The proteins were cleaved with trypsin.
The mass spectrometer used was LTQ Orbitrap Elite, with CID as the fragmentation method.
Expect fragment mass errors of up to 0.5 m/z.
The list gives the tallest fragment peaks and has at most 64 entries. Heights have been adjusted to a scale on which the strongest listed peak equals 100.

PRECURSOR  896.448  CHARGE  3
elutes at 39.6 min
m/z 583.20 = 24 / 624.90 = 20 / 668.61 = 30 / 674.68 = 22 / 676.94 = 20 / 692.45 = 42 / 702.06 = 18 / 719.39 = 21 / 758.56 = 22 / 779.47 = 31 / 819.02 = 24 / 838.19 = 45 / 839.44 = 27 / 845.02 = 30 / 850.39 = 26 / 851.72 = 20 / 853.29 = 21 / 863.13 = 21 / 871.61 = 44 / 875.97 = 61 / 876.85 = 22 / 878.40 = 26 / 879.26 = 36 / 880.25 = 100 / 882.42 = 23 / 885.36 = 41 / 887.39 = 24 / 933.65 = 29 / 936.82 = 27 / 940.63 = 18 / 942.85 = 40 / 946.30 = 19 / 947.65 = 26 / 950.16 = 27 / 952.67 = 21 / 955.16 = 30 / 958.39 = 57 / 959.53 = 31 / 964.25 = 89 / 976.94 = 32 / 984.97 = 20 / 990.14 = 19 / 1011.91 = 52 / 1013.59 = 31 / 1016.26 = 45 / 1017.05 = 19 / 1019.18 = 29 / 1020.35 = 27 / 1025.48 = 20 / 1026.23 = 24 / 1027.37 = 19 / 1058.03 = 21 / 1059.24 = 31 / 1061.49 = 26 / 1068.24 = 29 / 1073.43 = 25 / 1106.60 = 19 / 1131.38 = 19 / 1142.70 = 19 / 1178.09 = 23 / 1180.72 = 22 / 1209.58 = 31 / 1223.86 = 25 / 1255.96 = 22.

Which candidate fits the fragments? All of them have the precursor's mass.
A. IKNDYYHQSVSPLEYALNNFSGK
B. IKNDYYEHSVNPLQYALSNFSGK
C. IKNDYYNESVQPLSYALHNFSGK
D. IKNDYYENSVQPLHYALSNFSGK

IKNDYYHQSVSPLEYALNNFSGK, listed as A.

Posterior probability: 99%
Matched peaks: b10++ (624.90), y12++ (676.94), y7 (779.47), b14++ (838.19), y8 (850.39), b16++ (955.16), b17++ (1011.91), y9 (1013.59), y10 (1142.70), y21++ (1223.86)